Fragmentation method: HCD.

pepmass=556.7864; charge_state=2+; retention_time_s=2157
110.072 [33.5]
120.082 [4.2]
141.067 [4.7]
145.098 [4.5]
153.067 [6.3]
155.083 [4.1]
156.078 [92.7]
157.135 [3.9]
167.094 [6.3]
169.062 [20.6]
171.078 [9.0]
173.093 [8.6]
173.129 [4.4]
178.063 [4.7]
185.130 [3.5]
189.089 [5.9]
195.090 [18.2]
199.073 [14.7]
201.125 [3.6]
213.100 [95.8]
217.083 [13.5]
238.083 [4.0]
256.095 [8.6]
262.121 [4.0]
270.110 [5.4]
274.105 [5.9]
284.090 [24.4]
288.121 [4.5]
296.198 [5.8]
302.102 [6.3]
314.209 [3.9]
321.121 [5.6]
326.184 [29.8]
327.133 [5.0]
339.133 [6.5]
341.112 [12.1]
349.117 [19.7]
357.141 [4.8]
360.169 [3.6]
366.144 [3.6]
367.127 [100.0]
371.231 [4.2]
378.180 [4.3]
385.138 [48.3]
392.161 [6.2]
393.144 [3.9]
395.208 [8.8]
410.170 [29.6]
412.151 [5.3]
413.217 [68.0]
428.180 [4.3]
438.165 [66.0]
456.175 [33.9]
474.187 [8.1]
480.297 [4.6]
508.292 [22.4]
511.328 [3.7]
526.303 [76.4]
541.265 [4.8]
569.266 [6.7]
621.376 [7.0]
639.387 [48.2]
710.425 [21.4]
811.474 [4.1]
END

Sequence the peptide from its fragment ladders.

The precursor ion (m/z 556.7864, charge 2+) has a neutral mass of 1111.558 Da.

Reading from the C-terminal end, the y series starts at water plus a proton (19.018):
y1 156.078: +137.060 = H
y2 213.100: +57.022 = G
y3 326.184: +113.084 = L/I
y4 413.217: +87.033 = S
y5 526.303: +113.086 = L/I
y6 639.387: +113.084 = L/I
y7 710.425: +71.038 = A
y8 811.474: +101.049 = T
From the last y ion up to MH+: 301.09 = a gap that may be D + W (this step gives no order)

b series (read from the N-terminus; start 1.007, a proton):
b? 302.102: +301.095 = a gap that may be D + W (this step gives no order)
b? 474.187: +172.085 = a gap that may be A + T (this step gives no order)

These singly charged ions give only part of the sequence: <gap 301.095>TALLSLGH. L = Leu or Ile.

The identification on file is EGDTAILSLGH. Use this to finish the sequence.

EGD accounts for the 301.095 gap (calc. 301.091).
Peptide mass: 1111.551 Da (calculated).

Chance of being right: 99%
Fragment annotation: 110.072: H immonium; 145.098: internal TA-CO; 155.083: internal TA-H2O; 156.078: y(1); 157.135: internal AI-CO; 169.062: b(2)-H2O; 173.093: internal TA; 173.129: internal LS-CO; 185.130: internal AI; 189.089: internal DT-CO; 195.090: y(2)-H2O; 199.073: internal DT-H2O; 201.125: internal LS; 213.100: y(2); 217.083: internal DT; 270.110: internal DTA-H2O; 274.105: a(3); 284.090: b(3)-H2O; 288.121: internal DTA; 296.198: internal ILS-H2O; 302.102: b(3); 314.209: internal ILS; 326.184: y(3); 371.231: internal LSLG; 385.138: b(4)-H2O; 395.208: y(4)-H2O; 413.217: y(4); 456.175: b(5)-H2O; 474.187: b(5); 508.292: y(5)-H2O; 526.303: y(5); 569.266: b(6)-H2O; 621.376: y(6)-H2O; 639.387: y(6); 710.425: y(7); 811.474: y(8)